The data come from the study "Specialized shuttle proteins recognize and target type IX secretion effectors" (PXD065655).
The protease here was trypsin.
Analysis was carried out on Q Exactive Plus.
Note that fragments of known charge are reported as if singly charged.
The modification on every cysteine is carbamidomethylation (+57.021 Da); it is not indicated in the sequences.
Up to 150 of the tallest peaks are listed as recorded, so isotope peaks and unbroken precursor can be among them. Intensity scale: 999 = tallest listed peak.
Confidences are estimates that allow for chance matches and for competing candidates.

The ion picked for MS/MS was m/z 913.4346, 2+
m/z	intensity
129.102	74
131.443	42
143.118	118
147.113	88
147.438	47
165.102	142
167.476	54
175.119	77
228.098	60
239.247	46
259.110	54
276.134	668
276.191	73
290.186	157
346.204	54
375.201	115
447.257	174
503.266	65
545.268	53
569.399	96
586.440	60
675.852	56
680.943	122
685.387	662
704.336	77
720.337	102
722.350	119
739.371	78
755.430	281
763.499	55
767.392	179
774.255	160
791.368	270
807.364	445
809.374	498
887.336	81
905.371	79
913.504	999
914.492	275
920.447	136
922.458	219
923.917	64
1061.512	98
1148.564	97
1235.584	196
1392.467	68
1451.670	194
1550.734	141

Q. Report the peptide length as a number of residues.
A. 16 residues.

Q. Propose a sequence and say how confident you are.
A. FQVSESSNFDPELQAK (99%)

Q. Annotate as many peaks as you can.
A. 129.102 -> y1-H2O | 147.113 -> y1 | 259.110 -> b2-NH3 | 276.134 -> b2 | 346.204 -> y3 | 375.201 -> b3 | 685.387 -> y6 | 1061.512 -> y9 | 1148.564 -> y10 | 1235.584 -> y11 | 1451.670 -> y13 | 1550.734 -> y14

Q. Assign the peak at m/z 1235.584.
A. m/z 1235.584 is due to y11, that is, the last 11 residues (SSNFDPELQAK), charge 1+.

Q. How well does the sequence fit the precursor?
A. m/z calculated: 913.4338. Resulting error: +0.9 ppm.